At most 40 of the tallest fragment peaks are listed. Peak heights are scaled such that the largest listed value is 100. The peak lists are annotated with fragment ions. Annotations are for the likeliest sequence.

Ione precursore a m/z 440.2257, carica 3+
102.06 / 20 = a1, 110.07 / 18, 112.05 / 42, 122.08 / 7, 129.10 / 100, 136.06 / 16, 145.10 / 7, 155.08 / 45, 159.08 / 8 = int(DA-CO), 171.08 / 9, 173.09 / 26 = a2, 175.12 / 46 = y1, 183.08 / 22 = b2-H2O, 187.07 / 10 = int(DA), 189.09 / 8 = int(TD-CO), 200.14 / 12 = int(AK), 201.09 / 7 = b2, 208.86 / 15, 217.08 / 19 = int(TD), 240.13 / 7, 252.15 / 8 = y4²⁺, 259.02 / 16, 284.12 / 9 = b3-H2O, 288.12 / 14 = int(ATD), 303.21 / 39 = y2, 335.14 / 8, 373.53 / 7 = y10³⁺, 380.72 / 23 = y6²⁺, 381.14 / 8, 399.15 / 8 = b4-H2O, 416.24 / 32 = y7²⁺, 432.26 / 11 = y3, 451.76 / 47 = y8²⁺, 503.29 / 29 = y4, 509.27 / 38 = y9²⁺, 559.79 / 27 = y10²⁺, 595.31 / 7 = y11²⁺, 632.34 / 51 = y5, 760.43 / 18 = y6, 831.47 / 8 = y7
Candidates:
#1 EATDAAKEAEKR (prob. 0.99)
Mods: none
Molecular formula: C53H91N17O22
Mass error: +2.1 ppm
Explained intensity: 65%
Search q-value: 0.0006
Observed mass: 1317.655 Da

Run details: Sample species: Macrostomum lignano. Sample details: strain: DV1. Cleavage enzyme: trypsin. The measurements used Q Exactive as the mass spectrometer and HCD for fragmentation.